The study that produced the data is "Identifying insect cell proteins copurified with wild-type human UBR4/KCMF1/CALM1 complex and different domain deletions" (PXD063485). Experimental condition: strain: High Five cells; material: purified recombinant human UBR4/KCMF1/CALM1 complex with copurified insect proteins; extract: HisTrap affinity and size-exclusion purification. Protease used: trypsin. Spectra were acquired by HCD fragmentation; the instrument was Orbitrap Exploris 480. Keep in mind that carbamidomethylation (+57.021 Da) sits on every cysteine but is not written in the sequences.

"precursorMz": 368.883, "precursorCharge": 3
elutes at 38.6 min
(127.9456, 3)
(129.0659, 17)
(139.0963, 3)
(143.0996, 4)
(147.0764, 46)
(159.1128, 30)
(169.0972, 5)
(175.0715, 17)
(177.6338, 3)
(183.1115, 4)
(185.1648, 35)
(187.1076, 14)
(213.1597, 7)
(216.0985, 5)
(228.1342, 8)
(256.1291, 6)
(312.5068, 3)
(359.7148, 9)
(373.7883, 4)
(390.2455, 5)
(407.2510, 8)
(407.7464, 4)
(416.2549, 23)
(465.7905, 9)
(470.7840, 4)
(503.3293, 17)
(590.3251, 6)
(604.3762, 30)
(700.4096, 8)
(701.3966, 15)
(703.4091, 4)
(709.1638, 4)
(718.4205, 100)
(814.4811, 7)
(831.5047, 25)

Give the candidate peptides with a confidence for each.
* SSVINTLRSK: 99%

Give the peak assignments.
390.2455 [y3], 503.3293 [y4], 604.3762 [y5], 718.4205 [y6], 359.7148 [y6++], 831.5047 [y7], 416.2549 [y7++], 465.7905 [y8++], 175.0715 [b2], 700.4096 [y6-H2O], 701.3966 [y6-NH3], 814.4811 [y7-NH3], 407.2510 [y7-H2O++], 407.7464 [y7-NH3++], 256.1291 [b3-H2O], 147.0764 [a2], 159.1128 [int. SV-CO], 169.0972 [int. SV-H2O], 185.1648 [int. VI-CO], 187.1076 [int. SV], 213.1597 [int. VI], 216.0985 [int. NT], 228.1342 [int. IN]

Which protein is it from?
Nucleolar GTP-binding protein 2 (LOC113501444, A0A7E5WCK4), residues 329 to 338.

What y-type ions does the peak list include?
y3, y4, y5, y6, y7 and y8.